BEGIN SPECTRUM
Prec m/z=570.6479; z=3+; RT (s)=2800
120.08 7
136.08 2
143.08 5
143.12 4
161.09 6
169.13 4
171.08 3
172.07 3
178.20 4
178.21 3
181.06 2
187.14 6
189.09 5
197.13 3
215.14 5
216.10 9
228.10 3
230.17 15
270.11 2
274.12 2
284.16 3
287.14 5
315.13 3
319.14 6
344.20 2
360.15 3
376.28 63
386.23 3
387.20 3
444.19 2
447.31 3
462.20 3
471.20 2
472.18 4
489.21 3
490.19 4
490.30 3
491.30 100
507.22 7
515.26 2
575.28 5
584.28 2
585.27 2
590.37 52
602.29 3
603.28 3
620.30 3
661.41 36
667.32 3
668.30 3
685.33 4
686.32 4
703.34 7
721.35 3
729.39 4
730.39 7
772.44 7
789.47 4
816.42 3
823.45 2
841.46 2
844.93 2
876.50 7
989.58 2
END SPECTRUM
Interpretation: STGNFLTLSQAVDK[TMT6plex], secure
PTMs: a TMT 6/10/11-plex tag on K14 | Calculated mass: 1708.9199 Da | Mass error: +1.2 ppm | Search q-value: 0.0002 | Taxon: Mus musculus | Observed mass: 1708.922 Da
Marked peaks: 120.08 (immonium F) | 161.09 (a2+) | 171.08 (b2-H2O+) | 172.07 (int(GN)) | 187.14 (int(LT-CO)) | 189.09 (b2+) | 197.13 (int(LT-H2O)) | 215.14 (int(LT)) | 216.10 (int(SQ)) | 228.10 (b3-H2O+) | 230.17 (whole tag) | 287.14 (int(SQA)) | 319.14 (int(GNF)) | 360.15 (b4+) | 376.28 (y1+) | 386.23 (y5-H2O++) | 489.21 (b5-H2O+) | 490.19 (b5-NH3+) | 491.30 (y2+) | 507.22 (b5+) | 590.37 (y3+) | 602.29 (b6-H2O+) | 603.28 (b6-NH3+) | 620.30 (b6+) | 661.41 (y4+) | 703.34 (b7-H2O+) | 721.35 (b7+) | 772.44 (y5-NH3+) | 789.47 (y5+) | 816.42 (b8-H2O+) | 876.50 (y6+) | 989.58 (y7+)

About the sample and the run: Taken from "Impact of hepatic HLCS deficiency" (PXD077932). Sample species: Mus musculus. Proteins were cut into peptides with trypsin. The mass spectrometer used was Orbitrap Fusion Lumos, with HCD as the fragmentation method.